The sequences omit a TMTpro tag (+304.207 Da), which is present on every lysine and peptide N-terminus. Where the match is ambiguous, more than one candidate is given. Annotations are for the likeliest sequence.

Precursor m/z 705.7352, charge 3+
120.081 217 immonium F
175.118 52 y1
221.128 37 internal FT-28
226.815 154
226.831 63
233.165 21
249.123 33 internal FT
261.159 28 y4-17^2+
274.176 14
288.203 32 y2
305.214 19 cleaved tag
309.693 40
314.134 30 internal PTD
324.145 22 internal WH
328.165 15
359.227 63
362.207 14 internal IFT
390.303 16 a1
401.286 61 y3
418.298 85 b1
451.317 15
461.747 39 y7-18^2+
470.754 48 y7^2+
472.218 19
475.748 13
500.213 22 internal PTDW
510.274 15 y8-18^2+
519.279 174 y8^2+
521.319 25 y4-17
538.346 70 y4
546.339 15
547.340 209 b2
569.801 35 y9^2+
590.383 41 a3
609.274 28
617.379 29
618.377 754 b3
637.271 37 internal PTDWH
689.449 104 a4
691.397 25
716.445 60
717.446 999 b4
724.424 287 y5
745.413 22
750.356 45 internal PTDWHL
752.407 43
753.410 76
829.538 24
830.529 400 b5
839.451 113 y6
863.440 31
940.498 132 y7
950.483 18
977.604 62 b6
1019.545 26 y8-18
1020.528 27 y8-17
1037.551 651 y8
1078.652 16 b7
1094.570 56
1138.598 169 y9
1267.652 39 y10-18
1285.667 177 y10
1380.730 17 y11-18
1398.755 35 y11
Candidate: LEAVIFTPTDWHLLR (99%)
Modified residues: only the fixed ones
Precursor error: -0.5 ppm
Backbone bonds with an ion: 14 of 14

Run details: Proteins were digested with trypsin. The measurements were made on Orbitrap Fusion Lumos.